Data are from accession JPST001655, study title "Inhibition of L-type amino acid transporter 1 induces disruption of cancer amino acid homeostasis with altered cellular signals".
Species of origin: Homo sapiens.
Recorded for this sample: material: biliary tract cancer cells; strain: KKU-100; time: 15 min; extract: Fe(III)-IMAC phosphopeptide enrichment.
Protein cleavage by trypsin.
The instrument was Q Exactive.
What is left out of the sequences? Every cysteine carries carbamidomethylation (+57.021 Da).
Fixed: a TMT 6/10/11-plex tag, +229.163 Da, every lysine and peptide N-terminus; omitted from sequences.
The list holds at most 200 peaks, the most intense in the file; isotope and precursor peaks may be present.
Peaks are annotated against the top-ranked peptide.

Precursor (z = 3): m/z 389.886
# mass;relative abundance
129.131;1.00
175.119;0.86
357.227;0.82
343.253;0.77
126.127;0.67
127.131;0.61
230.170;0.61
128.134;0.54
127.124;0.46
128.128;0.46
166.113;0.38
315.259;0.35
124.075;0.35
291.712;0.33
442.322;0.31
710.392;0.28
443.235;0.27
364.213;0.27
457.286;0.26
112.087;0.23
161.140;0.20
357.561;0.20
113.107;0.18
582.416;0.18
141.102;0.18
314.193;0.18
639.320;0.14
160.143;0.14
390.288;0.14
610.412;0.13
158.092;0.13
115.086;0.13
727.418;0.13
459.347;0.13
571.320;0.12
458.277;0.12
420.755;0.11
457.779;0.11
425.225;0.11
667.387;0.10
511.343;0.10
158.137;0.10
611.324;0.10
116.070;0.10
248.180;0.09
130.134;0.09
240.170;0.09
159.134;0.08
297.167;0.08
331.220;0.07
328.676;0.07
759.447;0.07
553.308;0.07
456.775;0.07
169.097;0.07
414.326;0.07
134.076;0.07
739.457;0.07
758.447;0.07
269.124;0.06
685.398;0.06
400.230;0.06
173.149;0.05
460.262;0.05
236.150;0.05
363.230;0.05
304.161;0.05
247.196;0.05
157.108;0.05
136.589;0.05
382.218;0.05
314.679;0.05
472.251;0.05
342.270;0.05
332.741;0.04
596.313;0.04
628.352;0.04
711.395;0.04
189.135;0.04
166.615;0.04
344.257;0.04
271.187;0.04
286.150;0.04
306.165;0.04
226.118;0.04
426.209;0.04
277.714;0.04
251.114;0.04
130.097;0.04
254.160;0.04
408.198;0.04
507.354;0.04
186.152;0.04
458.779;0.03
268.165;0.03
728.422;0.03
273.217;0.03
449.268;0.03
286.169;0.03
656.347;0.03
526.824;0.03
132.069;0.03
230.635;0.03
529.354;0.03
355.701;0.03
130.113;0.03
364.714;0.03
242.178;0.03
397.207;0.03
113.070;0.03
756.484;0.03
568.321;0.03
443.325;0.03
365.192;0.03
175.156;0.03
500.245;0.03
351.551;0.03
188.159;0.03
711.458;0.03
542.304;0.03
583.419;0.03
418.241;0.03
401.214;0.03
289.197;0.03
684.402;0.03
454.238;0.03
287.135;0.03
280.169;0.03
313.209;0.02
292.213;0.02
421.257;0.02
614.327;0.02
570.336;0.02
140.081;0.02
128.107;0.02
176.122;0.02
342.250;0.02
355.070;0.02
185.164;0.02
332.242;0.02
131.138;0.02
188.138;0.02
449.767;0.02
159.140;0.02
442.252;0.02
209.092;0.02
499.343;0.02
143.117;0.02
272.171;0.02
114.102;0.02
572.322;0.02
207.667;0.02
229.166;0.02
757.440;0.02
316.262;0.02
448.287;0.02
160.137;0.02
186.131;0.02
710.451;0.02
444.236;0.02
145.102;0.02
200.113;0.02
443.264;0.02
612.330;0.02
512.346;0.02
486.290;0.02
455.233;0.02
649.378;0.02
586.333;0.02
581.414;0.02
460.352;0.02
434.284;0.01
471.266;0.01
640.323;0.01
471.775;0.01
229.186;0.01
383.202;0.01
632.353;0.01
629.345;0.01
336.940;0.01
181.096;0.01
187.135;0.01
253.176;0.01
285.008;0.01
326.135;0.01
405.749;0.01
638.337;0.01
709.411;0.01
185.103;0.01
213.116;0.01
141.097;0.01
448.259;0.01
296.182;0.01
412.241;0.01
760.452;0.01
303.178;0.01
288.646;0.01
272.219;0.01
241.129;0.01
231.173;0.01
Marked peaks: 175.12 y1 +R; 331.22 y2 +R; 166.11 y2^2+; 460.26 y3 +E; 230.64 y3^2+; 280.17 y4^2+ +V; 343.25 b1 +I; 442.32 b2 +V; 157.11 y1-H2O; 158.09 y1-NH3; 313.21 y2-H2O; 314.19 y2-NH3; 442.25 y3-H2O; 443.24 y3-NH3; 542.30 y4-NH3; 628.35 y5-H3PO4; 314.68 y5-H3PO4^2+; 727.42 y6-H3PO4; 364.21 y6-H3PO4^2+; 511.34 b3-H3PO4; 610.41 b4-H3PO4; 739.46 b5-H3PO4; 315.26 a1; 414.33 a2; 357.23 prec-H3PO4^3+; 286.15 ER internal; 112.09 immonium R-NH3; 230.17 cleaved tag; 126.13 reporter ion; 127.12 reporter ion; 127.13 reporter ion; 128.13 reporter ion; 128.13 reporter ion; 129.13 reporter ion; 130.13 reporter ion; 131.14 reporter ion; 166.62 y2^2+ 13C; 176.12 y1 13C; 231.17 cleaved tag 13C; 316.26 a1 13C; 344.26 b1 13C; 357.56 prec-H3PO4^3+ 13C; 364.71 y6-H3PO4^2+ 13C; 443.33 b2 13C; 444.24 y3-NH3 13C; 512.35 b3-H3PO4 13C; 728.42 y6-H3PO4 13C
Peptide matches:
  IVS(ph)VERR (confidence 0.99)
Formula: C44[13C]4H88N14[15N]O16P; Bonds covered: 6 of 6; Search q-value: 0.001; Order taken from the database: none